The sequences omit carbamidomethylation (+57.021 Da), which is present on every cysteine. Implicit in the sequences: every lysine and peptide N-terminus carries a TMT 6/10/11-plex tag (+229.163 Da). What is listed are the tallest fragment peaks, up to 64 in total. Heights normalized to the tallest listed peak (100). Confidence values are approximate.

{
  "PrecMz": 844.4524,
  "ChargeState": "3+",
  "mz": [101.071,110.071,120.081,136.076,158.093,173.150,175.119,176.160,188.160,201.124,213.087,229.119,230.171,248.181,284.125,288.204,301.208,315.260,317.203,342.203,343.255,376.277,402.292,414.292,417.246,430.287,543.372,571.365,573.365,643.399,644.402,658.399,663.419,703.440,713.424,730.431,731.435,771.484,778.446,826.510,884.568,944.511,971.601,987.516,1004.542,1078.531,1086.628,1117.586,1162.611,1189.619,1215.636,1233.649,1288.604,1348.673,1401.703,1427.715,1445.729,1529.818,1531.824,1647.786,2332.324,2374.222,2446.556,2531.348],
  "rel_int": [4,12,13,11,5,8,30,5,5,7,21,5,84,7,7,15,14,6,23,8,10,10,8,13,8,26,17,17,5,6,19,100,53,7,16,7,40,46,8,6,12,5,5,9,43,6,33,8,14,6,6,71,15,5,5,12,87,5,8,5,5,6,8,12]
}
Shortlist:
  SLLDIISDPDAGTPEDKMR: 99%
Chemical formula: C103[13C]8H185N25[15N]2O37S
Monoisotopic mass: 2530.3354 Da
Mass error: -0.0 ppm
Explained intensity: 69%
Cleavages seen: 15 of 18
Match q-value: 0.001
Taxon: Homo sapiens
Residues whose order the peaks leave open: G12-T13, P14-E15, K17-M18
Peaks accounted for: 158.093 (y1-NH3) | 175.119 (y1) | 201.124 (internal IS) | 213.087 (internal DP) | 229.119 (internal LD) | 230.171 (cleaved tag) | 284.125 (internal PDA) | 317.203 (b1) | 342.203 (internal LLD) | 402.292 (a2) | 430.287 (b2) | 543.372 (b3) | 658.399 (b4) | 663.419 (y3) | 771.484 (b5) | 778.446 (y4) | 884.568 (b6) | 971.601 (b7) | 987.516 (y6-NH3) | 1004.542 (y6) | 1086.628 (b8) | 1162.611 (y8) | 1215.636 (y9-H2O) | 1233.649 (y9) | 1348.673 (y10) | 1427.715 (y11-H2O) | 1445.729 (y11) | 1647.786 (y13) | 2531.348 (precursor)

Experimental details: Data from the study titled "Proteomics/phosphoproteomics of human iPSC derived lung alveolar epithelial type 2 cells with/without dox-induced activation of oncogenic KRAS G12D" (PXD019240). Biological source: Homo sapiens. Recorded for this sample: strain: iPSC line with NKX2-1 GFP and SFTPC tdTomato reporters; material: iPSC-derived alveolar epithelial type 2 cells; genotype: doxycycline-inducible KRAS G12D in AAVS1; extract: whole proteome; tmt mix: doxycycline vs vehicle. For digestion, trypsin was used. Analysis was carried out on Q Exactive HF-X. Note that fragments of known charge are reported as if singly charged.